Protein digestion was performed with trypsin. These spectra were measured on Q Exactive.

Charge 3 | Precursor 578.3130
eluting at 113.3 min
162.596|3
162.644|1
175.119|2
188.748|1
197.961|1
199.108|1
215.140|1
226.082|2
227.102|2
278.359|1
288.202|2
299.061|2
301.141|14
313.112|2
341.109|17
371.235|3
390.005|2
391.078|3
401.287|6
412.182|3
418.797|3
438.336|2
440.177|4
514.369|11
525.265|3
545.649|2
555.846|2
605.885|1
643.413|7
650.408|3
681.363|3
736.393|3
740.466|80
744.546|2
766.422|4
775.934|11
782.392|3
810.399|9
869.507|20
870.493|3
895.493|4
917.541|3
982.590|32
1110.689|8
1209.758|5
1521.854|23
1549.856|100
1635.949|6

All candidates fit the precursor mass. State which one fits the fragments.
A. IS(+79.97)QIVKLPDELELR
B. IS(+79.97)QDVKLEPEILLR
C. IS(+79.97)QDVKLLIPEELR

Answer: B, IS(+79.97)QDVKLEPEILLR.

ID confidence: 99%
Matched peaks:
- 175.12: y1
- 199.11: internal EP-CO
- 227.10: internal EP
- 288.20: y2
- 401.29: y3
- 514.37: y4
- 525.27: b5-H3PO4
- 545.65: precursor-H3PO4+++
- 555.85: y9++
- 643.41: y5
- 740.47: y6
- 869.51: y7
- 895.49: b8-H3PO4
- 982.59: y8
- 1110.69: y9
- 1209.76: y10
- 1521.85: y13-H3PO4